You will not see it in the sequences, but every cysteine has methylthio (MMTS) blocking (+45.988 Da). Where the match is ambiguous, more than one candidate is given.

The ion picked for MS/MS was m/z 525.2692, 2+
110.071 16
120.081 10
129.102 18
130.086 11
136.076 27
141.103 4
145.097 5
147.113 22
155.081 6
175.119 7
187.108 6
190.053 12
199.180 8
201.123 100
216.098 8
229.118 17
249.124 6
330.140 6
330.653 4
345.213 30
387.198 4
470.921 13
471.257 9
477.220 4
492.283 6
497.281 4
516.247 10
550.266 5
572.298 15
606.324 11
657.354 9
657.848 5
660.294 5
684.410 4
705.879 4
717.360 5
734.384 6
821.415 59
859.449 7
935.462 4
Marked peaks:
120.08	imm. F
129.10	y1-18
130.09	y1-17
147.11	y1
201.12	a2
216.10	int SQ
229.12	b2
330.14	int SQN
345.21	y3
492.28	y4
606.32	y5
717.36	y6-17
734.38	y6
821.42	y7
Top candidate: DISQNFPTK
Probability correct: 0.99
PTMs: none; Precursor error: +4.7 ppm; Explained intensity: 60%; Neutral mass: 1048.524 Da; Residues the ladder does not order: D1-I2, P7-T8

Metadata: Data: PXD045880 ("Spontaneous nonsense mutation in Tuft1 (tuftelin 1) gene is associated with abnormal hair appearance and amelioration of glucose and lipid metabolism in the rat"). Sample from Rattus norvegicus. Conditions of this sample: strain: BXH6 recombinant inbred; material: liver; genotype: wild type. The sample was digested using trypsin. Setup: Orbitrap Exploris 480, HCD.